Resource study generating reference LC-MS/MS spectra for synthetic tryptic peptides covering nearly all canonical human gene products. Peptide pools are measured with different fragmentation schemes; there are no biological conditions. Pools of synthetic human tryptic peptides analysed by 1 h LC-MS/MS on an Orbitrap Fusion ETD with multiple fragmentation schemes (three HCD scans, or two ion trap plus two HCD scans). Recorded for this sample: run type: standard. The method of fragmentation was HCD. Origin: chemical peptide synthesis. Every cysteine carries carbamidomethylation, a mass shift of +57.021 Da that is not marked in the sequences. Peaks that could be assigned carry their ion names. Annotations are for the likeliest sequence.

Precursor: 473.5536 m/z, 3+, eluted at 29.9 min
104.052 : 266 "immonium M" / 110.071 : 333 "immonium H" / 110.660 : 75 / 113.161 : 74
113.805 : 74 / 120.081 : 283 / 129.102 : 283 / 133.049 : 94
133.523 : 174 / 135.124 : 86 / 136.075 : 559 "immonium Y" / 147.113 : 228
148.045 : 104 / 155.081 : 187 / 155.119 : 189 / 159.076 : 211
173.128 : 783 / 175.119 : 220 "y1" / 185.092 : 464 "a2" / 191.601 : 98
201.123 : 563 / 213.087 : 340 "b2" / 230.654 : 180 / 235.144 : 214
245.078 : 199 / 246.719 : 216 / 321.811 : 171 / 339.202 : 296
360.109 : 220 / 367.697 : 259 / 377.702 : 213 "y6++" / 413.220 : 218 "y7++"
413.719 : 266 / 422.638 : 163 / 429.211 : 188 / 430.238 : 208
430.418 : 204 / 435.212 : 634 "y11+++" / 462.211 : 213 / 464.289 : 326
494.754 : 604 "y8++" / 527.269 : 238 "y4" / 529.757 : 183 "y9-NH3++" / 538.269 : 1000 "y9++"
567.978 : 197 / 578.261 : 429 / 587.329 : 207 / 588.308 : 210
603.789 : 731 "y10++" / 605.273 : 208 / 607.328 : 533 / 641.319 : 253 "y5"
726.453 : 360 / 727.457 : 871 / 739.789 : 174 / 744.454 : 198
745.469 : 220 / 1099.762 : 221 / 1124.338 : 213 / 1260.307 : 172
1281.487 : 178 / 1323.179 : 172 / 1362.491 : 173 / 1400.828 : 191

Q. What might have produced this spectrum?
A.
#1 DPMSYALNHTNR	0.99